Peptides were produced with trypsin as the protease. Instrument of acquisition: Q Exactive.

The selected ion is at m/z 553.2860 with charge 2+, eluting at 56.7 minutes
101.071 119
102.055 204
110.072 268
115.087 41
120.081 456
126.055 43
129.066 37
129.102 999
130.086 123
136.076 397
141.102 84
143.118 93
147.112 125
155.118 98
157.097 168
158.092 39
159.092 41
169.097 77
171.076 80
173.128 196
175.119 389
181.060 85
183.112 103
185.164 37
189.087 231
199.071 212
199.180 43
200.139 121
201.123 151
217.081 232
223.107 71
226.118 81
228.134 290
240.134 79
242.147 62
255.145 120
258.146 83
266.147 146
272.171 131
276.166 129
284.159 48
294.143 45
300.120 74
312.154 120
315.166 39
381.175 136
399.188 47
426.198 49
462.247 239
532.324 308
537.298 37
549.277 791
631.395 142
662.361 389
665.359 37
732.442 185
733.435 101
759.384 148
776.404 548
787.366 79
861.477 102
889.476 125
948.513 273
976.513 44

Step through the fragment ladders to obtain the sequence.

With a charge of 2+, the precursor at m/z 553.2860 amounts to 1104.557 Da as a neutral molecule.

y ions, from the C-terminus, starting at water plus a proton (19.018):
y1 175.119: +156.101 = R
y2 276.166: +101.047 = T
y3 462.247: +186.081 = W
y4 549.277: +87.030 = S
y5 662.361: +113.084 = L/I
y6 776.404: +114.043 = N
y8 976.513: +200.109 = possibly L/I + S, or T + V
Taking the last y ion from MH+ leaves 129.05 = E

The steps fix E<200.109>NLSWTR, where a mass stands for residues that they leave open. Leu and Ile weigh the same, so both are written L.

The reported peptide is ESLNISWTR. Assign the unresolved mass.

200.109 Da is SL, whose residues add up to 200.116.
The whole peptide comes to 1104.556 Da, against 1104.557 measured.

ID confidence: confident
Assignments: y1 175.119 | y2 276.166 | y3 462.247 | y4 549.277 | y5 662.361 | y6 776.404 | y8 976.513 | b2 217.081 | y1-NH3 158.092 | y6-NH3 759.384 | b2-H2O 199.071 | b3-H2O 312.154 | b4-H2O 426.198 | a1 102.055 | a2 189.087 | int(SLN) 315.166 | immonium W 159.092
Likely co-fragmented peptide: GVSETVFLPR [z=2] - b2 157.097 | y2 272.171 | y4 532.324 | y5 631.395 | y6 732.442 | y7 861.477 | y8 948.513